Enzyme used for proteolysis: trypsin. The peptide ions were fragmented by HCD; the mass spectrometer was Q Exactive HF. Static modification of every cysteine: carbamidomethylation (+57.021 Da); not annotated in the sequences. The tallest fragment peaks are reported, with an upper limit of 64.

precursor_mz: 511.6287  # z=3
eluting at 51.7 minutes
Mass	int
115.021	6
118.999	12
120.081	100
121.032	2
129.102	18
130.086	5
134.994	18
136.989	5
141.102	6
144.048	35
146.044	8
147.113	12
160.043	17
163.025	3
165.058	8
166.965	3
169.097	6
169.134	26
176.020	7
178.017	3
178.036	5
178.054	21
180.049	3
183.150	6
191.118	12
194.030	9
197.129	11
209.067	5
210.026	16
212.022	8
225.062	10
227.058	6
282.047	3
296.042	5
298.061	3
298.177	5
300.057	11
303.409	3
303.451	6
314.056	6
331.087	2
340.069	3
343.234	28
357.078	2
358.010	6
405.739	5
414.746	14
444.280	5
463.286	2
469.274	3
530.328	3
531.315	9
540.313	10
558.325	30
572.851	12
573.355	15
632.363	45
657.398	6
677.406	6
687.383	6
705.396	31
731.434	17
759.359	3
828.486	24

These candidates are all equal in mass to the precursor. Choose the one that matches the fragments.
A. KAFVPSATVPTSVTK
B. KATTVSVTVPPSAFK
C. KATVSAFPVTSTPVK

C fits best.

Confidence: near certain, 99%
What each peak is: Imm-F 120.08, y1-H2O 129.10, y1-NH3 130.09, y1 147.11, internal PV-CO 169.13, internal PV 197.13, internal PVT 298.18, y3 343.23, y8-H2O²⁺ 405.74, y8²⁺ 414.75, y4 444.28, b5-H2O 469.27, a6 530.33, y5 531.32, b6-H2O 540.31, b6 558.33, y6 632.36, b7-H2O 687.38, b7 705.40, y7 731.43, y8 828.49